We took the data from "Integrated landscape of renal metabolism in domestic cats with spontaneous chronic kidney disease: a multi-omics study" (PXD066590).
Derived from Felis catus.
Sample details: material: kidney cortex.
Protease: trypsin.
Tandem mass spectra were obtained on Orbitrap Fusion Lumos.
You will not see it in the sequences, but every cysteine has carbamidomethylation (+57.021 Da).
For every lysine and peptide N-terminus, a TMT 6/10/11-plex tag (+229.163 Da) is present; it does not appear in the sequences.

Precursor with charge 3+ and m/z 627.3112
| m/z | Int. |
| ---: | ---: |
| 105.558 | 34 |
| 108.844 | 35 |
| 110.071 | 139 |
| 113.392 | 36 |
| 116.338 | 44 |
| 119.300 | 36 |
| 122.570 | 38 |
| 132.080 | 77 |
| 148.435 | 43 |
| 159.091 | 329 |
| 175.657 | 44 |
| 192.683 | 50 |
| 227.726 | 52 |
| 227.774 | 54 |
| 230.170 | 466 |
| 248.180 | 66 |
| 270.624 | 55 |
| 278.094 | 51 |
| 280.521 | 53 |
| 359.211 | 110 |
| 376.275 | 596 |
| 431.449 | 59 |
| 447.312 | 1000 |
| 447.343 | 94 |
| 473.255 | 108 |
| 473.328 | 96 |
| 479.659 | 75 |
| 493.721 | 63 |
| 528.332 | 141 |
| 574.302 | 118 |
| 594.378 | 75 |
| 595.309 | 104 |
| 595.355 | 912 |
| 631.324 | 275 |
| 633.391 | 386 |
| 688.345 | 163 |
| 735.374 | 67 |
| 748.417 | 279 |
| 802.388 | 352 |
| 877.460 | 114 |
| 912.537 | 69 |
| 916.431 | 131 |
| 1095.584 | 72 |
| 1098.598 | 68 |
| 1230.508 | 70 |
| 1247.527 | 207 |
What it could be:
* ENTGGNNSEDWAK 99%
Theoretical neutral mass: 1878.9114 Da
Precursor mass error: +0.2 ppm
Matched intensity: 63%
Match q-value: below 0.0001
Organism: Felis catus
Assigned peaks: 159.09 is immonium W, 230.17 is tag ion, 359.21 is b1, 376.28 is y1, 447.31 is y2, 473.26 is b2, 574.30 is b3, 631.32 is b4, 633.39 is y3, 688.35 is b5, 748.42 is y4, 802.39 is b6, 877.46 is y5, 916.43 is b7, 1230.51 is b10-NH3, 1247.53 is b10